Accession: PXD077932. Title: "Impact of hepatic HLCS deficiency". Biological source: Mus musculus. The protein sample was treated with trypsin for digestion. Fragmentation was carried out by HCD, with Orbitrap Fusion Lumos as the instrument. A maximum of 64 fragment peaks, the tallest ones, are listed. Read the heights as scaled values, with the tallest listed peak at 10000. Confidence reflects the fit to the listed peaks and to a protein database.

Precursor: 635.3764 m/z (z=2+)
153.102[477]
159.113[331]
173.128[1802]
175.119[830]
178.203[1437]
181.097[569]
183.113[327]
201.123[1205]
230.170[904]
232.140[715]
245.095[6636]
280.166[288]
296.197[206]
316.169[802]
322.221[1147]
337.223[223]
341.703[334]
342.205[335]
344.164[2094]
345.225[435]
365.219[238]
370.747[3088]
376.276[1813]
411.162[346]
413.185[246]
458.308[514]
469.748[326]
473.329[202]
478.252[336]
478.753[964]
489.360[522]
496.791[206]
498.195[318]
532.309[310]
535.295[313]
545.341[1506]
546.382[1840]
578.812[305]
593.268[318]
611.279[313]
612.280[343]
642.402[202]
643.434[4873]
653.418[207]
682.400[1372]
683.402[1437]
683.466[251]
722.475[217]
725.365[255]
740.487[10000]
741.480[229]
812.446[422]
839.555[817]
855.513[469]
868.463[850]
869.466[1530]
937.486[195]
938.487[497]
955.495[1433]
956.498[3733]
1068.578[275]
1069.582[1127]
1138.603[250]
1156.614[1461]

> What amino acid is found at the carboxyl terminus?
Lysine, written K.

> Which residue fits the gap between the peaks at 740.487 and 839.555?
It works out to 99.068, which fits valine (V) (residue mass 99.068).

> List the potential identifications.
SVPM[Oxidation]VPPGIK[TMT6plex]
P(correct): 95%
Runners-up: SVP[Oxidation]MVPPGIK[TMT6plex] (confidence 5%)
Positional isomers that this scan does not fully resolve.

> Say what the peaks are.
{"376.276": "y1 +K[TMT6plex]", "489.360": "y2 +I", "546.382": "y3 +G", "643.434": "y4 +P", "740.487": "y5 +P", "370.747": "y5²⁺", "839.555": "y6 +V", "413.185": "b4-H2O", "159.113": "a2", "344.164": "internal-VPM[Oxidation]", "365.219": "internal-PPGI", "230.170": "cleaved tag"}